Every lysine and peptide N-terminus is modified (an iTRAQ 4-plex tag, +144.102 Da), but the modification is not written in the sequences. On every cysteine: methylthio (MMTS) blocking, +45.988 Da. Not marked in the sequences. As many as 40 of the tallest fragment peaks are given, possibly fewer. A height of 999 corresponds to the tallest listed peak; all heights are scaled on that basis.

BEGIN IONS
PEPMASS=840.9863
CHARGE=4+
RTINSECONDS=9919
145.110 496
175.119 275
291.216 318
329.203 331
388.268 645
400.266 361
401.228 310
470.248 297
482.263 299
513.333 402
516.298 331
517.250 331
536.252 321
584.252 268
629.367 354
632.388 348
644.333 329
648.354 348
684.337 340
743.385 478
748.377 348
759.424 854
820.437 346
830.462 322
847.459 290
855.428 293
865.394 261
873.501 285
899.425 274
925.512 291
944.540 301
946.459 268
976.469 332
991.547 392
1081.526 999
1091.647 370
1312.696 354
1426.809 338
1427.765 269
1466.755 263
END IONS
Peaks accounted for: 175.119 is y1 | 516.298 is y5 | 629.367 is y6 | 873.501 is y8 | 944.540 is y9 | 400.266 is b3 | 759.424 is b6 | 145.110 is tag ion
Proposed peptide: AAILMDPITGIKPAKDTTFAMLLAAQAR, 90%
Mods: only the fixed ones; Precursor error: +3.6 ppm; Backbone bonds with an ion: 7 of 27; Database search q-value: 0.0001; Protein match: Glutathione synthetase (gshB, A0A2W1KGZ5); Species: Acidithiobacillus ferrooxidans; Precursor neutral mass: 3359.916 Da; Residues the ladder does not order: A1-I3, L4-D6, P7-F19, M21-L22, A24-A27

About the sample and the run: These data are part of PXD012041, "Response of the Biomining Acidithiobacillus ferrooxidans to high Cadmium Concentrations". The analysed material came from Acidithiobacillus ferrooxidans ATCC 53993. The sample: strain: ATCC 53993; material: cells; itraq mix: control (114), adapted to 100 mM CdSO4 (115), 60 min shock in 75 mM CdSO4 (116). The enzyme used for digestion was trypsin. Source instrument: TripleTOF 5600.